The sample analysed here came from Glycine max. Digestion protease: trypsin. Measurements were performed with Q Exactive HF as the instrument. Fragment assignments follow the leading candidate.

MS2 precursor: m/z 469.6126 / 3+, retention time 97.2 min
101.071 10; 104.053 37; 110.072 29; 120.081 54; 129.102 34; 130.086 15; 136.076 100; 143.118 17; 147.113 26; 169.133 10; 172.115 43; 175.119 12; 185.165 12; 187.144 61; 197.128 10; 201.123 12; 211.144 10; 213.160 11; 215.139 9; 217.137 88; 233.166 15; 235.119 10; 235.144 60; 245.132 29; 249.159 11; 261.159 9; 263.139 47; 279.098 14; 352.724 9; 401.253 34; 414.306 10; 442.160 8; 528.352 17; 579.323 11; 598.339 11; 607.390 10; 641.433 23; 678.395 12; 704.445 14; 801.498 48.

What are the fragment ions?
147.11 = y1 +K, 187.14 = y3^2 +LI, 607.39 = y5 +HP, 704.45 = y6 +P, 352.72 = y6^2, 801.50 = y7 +P, 401.25 = y7^2, 245.13 = b2 +ML, 129.10 = y1-H2O, 130.09 = y1-NH3, 217.14 = a2, 169.13 = internal-VP-CO, 185.17 = internal-LV-CO, 197.13 = internal-VP, 211.14 = internal-PL, 213.16 = internal-LV, 235.12 = internal-PH, 235.14 = internal-VY-CO, 263.14 = internal-VY, 104.05 = imm M, 110.07 = imm H, 136.08 = imm Y

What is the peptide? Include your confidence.
MLVYVPPHPLIK [confident, 99%]

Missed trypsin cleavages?
There are none.

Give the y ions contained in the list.
y1, y3, y5, y6 and y7.

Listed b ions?
b2.